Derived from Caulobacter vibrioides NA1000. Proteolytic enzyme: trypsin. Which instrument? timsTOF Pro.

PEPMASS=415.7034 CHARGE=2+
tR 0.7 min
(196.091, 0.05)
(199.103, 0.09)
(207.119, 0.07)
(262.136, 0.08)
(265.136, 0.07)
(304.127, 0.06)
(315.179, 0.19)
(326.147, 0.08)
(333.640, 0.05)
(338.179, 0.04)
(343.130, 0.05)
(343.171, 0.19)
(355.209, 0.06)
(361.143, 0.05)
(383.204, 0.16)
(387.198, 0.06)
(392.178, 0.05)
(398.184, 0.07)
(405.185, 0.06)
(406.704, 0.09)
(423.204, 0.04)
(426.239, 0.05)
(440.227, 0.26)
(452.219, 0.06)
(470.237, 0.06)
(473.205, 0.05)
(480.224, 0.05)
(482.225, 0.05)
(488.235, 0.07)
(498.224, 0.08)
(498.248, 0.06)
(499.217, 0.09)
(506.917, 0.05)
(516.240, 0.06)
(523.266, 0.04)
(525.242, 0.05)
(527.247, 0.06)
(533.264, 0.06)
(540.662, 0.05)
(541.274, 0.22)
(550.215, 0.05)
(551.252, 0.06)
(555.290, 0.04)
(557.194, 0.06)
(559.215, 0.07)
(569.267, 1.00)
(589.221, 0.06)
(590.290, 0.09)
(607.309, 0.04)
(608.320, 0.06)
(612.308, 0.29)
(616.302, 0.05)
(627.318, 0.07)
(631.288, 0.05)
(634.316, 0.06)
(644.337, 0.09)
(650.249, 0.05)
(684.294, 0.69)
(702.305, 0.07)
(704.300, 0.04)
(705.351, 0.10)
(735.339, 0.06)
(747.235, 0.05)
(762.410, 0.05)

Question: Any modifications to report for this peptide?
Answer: None to report.

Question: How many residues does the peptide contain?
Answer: 7 residues.

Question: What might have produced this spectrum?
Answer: GERPEDK [99%]

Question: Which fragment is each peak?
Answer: 262.136 -> y2, 315.179 -> a3, 326.147 -> b3-NH3, 333.640 -> b6-H2O(2+), 343.171 -> b3, 383.204 -> int. ERP, 387.198 -> y6(2+), 406.704 -> precursor-H2O(2+), 423.204 -> b4-NH3, 440.227 -> b4, 488.235 -> y4, 541.274 -> a5, 551.252 -> b5-H2O, 569.267 -> b5, 627.318 -> y5-NH3, 644.337 -> y5, 684.294 -> b6

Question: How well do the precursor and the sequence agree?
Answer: Error -0.9 ppm vs. calculated m/z 415.7038.

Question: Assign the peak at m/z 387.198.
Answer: m/z 387.198 corresponds to y6(2+), i.e. the last 6 residues (ERPEDK), charge 2+.

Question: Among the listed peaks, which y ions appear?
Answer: y2, y4, y5 and y6.